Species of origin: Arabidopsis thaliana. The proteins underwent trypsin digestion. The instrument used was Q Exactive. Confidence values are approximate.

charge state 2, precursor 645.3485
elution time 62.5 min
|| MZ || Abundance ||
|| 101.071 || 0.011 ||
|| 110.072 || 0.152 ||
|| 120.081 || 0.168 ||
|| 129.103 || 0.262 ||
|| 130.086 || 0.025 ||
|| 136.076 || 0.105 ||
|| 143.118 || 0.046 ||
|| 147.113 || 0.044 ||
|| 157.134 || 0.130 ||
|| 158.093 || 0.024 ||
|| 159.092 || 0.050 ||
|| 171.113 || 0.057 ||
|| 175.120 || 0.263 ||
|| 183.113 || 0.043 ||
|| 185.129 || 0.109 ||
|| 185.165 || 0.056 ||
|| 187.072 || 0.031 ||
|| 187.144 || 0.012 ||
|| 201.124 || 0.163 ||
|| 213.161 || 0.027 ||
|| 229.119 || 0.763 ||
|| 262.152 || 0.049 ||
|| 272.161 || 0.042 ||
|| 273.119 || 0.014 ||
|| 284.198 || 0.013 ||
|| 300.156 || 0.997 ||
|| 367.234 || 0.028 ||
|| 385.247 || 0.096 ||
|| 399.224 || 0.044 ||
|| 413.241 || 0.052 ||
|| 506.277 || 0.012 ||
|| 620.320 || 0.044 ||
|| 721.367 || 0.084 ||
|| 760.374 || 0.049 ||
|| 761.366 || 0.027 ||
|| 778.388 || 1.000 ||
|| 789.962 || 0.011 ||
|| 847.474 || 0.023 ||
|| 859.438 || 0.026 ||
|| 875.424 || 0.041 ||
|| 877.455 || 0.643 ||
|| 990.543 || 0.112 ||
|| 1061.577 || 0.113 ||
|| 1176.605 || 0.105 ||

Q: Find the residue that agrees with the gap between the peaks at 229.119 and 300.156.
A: The interval measures 71.037 and matches alanine (A), residue mass 71.037.

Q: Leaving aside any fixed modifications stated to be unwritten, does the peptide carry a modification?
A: Modifications to report: none.

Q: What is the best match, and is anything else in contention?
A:
  IDALVGTNMLSR (very strong, 99%)

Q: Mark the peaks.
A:
* 778.39 = y7
* 300.16 = b3
* 229.12 = b2
* 877.46 = y8
* 175.12 = y1
* 201.12 = a2
* 157.13 = internal AL-CO
* 1061.58 = y10
* 990.54 = y9
* 185.13 = internal AL
* 1176.61 = y11
* 385.25 = a4
* 721.37 = y6
* 185.17 = internal LV-CO
* 413.24 = b4
* 760.37 = y7-H2O
* 262.15 = y2
* 399.22 = internal DALV
* 620.32 = y5
* 272.16 = a3
* 187.07 = internal DA
* 213.16 = internal LV
* 761.37 = y7-NH3
* 158.09 = y1-NH3
* 273.12 = internal GTN
* 284.20 = internal ALV
* 506.28 = y4

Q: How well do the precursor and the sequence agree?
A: The mass error is +1.2 ppm, as the calculated m/z is 645.3477.

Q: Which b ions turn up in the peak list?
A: b2, b3 and b4.

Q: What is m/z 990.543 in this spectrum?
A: The identity of the m/z 990.543 peak is y9: the last 9 residues (LVGTNMLSR), charge 1+.